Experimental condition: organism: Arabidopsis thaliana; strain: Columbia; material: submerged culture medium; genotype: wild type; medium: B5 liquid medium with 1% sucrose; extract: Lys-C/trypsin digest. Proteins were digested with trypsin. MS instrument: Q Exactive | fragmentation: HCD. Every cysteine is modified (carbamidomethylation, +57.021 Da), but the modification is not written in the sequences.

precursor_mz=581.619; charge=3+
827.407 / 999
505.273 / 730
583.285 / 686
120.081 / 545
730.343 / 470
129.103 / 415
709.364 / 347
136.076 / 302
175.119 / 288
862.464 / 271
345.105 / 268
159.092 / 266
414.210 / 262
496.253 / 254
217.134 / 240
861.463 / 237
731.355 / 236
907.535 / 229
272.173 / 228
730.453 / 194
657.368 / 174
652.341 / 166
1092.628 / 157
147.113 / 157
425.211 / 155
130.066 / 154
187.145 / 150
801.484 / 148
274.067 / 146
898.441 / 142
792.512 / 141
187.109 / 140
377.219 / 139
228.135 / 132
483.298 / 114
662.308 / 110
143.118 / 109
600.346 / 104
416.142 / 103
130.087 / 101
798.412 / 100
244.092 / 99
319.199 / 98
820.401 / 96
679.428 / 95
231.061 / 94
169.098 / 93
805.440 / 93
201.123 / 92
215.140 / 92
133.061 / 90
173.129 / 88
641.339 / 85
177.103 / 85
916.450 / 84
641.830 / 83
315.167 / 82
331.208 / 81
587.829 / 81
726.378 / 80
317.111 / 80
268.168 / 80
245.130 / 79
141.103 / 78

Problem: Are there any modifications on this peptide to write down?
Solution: Negative.

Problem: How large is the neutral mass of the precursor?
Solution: 1741.835 Da, the result of (m/z minus 1.00728) times 3.

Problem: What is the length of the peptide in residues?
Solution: Residue count: 15.

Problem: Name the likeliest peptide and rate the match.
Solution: VKTDWTNAPFSASYR
Est. probability: 0.99

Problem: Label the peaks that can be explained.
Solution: 827.407 is y(7), 583.285 is y(5), 120.081 is imm F, 730.343 is y(6), 136.076 is imm Y, 175.119 is y(1), 159.092 is imm W, 414.210 is y(7)(2+), 496.253 is y(4), 425.211 is y(3), 898.441 is y(8), 916.450 is b(8)

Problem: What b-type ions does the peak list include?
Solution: b8.

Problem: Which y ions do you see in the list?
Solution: y1, y3, y4, y5, y6, y7 and y8.

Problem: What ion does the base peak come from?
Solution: Assignment for m/z 827.407: y(7), i.e. the last 7 residues (PFSASYR), charge 1+.

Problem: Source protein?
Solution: Probable xyloglucan endotransglucosylase/hydrolase protein 12 (XTH12, Q9FKL9, Arabidopsis thaliana), residues 202 to 216.